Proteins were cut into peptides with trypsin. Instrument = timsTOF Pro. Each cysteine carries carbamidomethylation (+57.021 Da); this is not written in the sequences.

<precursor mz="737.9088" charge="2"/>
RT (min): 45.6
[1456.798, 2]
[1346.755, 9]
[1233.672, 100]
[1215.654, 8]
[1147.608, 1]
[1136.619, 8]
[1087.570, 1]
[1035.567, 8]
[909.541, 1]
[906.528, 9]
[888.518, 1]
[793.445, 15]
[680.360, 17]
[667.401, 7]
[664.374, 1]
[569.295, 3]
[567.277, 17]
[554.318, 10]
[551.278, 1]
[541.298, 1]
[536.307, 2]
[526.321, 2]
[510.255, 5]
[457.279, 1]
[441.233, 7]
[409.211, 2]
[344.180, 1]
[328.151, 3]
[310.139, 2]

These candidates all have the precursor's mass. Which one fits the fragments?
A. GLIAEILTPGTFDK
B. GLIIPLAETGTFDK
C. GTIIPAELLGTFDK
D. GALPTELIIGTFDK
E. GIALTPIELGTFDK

The answer is D, GALPTELIIGTFDK.

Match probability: 0.99
Fragment assignments: y11 1233.672; y6 680.360; y5 567.277; y7 793.445; int(PTELI) 554.318; y8 906.528; y12 1346.755; y10 1136.619; y11-18 1215.654; y9 1035.567; int(LPTE) 441.233; int(PTELII) 667.401; y4 510.255; int(PTE) 328.151; b6 569.295; int(PTE-18) 310.139; y3 409.211; a6 541.298; int(TEL) 344.180; y8-18 888.518; b6-18 551.278